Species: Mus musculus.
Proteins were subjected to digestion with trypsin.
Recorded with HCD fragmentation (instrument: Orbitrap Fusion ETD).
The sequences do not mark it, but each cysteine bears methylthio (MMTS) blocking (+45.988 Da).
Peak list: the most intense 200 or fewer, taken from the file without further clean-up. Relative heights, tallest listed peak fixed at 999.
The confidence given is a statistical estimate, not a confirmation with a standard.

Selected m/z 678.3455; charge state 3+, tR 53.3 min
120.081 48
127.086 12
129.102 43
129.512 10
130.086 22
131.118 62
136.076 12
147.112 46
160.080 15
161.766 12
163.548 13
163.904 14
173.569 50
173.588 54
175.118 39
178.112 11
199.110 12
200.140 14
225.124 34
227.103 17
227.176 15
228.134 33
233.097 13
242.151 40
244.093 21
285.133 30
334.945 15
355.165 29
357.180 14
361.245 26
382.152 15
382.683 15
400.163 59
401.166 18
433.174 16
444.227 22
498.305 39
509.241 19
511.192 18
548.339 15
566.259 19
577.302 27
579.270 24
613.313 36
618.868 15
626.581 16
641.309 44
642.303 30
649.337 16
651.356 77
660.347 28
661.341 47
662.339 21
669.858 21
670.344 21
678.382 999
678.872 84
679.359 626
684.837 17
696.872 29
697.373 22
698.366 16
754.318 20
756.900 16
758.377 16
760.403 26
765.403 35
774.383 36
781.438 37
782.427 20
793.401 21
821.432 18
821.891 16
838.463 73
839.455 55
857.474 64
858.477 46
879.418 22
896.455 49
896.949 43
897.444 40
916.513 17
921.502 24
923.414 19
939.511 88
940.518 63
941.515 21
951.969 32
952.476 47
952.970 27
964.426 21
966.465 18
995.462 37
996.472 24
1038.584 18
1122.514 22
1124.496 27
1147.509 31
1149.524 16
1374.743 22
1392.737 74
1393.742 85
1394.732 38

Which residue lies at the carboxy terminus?
Lysine (K)

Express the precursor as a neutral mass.
2032.015 Da. Working: subtract the proton mass 1.00728 from the m/z, then multiply by 3.

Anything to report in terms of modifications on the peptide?
No modifications to list.

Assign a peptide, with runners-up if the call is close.
LQDFHPEQVTGPWHTLK
Reliability: 99%

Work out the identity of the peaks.
939.511 = y8; 1393.742 = y12 isotope; 1392.737 = y12; 838.463 = y7; 940.518 = y8 isotope; 400.163 = internal DFH; 896.455 = y15++; 120.081 = imm F; 952.476 = y16-NH3++ isotope; 147.112 = y1; 641.309 = b5; 129.102 = y1-H2O; 896.949 = y15++ isotope; 897.444 = y15++ 2nd isotope; 242.151 = b2; 498.305 = y4; 781.438 = y6; 995.462 = b8; 613.313 = a5; 765.403 = y13++; 225.124 = b2-NH3; 951.969 = y16-NH3++; 696.872 = y12++; 355.165 = internal PEQ; 952.970 = y16-NH3++ 2nd isotope; 361.245 = y3; 921.502 = y8-H2O; 996.472 = b8 isotope; 697.373 = y12++ isotope; 1374.743 = y12-H2O; 130.086 = y1-NH3; 941.515 = y8 2nd isotope; 401.166 = internal DFH isotope; 821.432 = y7-NH3; 1038.584 = y9; 756.900 = y13-NH3++; 357.180 = b3

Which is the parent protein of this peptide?
Lipocalin 11 (Lcn11, A2BHR2), residues 25 to 41.

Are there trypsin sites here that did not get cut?
Count: 0.

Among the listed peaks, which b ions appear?
b2, b3, b5 and b8.

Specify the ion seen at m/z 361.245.
The peak at m/z 361.245 is y3: the last 3 residues (TLK), charge 1+.